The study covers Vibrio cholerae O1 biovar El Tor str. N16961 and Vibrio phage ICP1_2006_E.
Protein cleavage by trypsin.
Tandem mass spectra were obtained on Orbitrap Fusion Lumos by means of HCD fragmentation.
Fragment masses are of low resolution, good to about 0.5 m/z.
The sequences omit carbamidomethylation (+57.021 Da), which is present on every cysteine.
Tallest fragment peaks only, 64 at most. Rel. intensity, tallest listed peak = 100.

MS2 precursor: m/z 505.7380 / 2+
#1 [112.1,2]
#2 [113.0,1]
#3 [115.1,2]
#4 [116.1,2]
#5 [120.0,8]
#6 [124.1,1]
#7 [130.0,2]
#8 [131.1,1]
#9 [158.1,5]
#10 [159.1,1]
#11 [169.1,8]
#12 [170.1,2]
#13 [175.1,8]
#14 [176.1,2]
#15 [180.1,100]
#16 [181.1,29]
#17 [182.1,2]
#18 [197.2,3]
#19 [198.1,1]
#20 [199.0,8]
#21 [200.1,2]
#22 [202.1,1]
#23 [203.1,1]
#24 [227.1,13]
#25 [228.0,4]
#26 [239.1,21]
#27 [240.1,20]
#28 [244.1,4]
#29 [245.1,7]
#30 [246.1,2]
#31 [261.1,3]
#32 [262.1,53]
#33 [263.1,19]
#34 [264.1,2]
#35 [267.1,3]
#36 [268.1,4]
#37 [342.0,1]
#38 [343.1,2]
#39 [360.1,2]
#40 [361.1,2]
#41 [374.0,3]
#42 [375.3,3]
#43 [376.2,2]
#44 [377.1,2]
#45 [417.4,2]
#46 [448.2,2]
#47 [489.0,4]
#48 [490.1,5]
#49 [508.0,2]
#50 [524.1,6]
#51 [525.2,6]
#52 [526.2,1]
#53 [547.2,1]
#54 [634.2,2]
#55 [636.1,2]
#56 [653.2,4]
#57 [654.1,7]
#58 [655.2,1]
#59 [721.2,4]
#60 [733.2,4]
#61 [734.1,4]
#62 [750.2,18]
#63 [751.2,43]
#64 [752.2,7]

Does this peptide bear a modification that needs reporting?
Yes, it bears oxidation on M2.

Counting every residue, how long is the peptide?
Number of residues: 8.

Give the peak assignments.
120.0 = imm F, 158.1 = y1-NH3, 175.1 = y1, 245.1 = y2-NH3, 261.1 = b2, 262.1 = y2, 360.1 = y3-NH3, 377.1 = y3, 524.1 = y4, 634.2 = b5, 653.2 = y5, 721.2 = a6, 733.2 = y6-NH3, 750.2 = y6

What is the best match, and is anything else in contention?
LM[Oxidation]PEFDSR (very strong, 99%)

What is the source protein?
Uncharacterized protein ORF127 (ORF127, F1D1F0, Vibrio phage), residues 476 to 483.

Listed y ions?
y1, y2, y3, y4, y5 and y6.

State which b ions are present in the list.
b2 and b5.

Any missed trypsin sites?
The peptide contains none.